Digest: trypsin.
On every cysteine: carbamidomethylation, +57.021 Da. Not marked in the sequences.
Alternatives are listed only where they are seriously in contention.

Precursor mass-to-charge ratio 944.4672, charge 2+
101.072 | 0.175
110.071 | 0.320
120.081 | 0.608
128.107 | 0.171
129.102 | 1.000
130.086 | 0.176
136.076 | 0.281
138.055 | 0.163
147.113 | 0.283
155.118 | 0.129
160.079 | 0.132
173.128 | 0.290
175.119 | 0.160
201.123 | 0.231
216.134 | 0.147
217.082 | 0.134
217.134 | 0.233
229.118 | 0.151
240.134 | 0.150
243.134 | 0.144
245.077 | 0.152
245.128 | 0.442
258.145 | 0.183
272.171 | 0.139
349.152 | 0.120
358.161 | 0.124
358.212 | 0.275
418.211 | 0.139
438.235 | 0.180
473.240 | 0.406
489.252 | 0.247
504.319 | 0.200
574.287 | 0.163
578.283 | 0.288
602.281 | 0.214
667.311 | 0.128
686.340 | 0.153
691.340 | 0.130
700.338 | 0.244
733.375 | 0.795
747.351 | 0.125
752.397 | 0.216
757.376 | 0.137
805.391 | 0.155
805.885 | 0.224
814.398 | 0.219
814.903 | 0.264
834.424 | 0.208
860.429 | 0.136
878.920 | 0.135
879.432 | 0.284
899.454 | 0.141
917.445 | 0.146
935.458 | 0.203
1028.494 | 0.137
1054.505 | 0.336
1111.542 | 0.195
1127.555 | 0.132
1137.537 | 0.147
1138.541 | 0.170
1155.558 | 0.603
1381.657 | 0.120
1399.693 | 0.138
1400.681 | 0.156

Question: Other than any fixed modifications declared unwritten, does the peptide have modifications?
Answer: Modifications to report: none.

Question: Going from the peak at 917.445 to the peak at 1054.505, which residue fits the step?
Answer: They sit 137.060 apart, and that matches histidine (H) (residue mass 137.059).

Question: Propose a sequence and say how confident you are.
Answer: KSMAASGNLGHTPFLDEL - very high, 99%

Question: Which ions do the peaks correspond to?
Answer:
733.375,y6
834.424,y7
216.134,b2
418.211,b4
489.252,b5
747.351,b8
860.429,b9
917.445,b10
1054.505,b11
1155.558,b12
578.283,b12^2
700.338,b14^2
814.398,b16^2
878.920,b17^2
243.134,y2-H2O
358.161,y3-H2O
1137.537,b12-H2O
1138.541,b12-NH3
1381.657,b14-H2O
691.340,b14-H2O^2
805.391,b16-H2O^2
805.885,b16-NH3^2
1127.555,a12
935.458,precursor-H2O^2
201.123,int LD-CO
217.082,int DE-CO
217.134,int PF-CO
229.118,int LD
245.077,int DE
245.128,int PF
358.212,int PFL
473.240,int PFLD
602.281,int PFLDE
110.071,H immonium
120.081,F immonium
814.903,b16^2 13C

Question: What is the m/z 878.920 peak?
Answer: m/z 878.920 corresponds to b17^2, i.e. the first 17 residues (KSMAASGNLGHTPFLDE), charge 2+.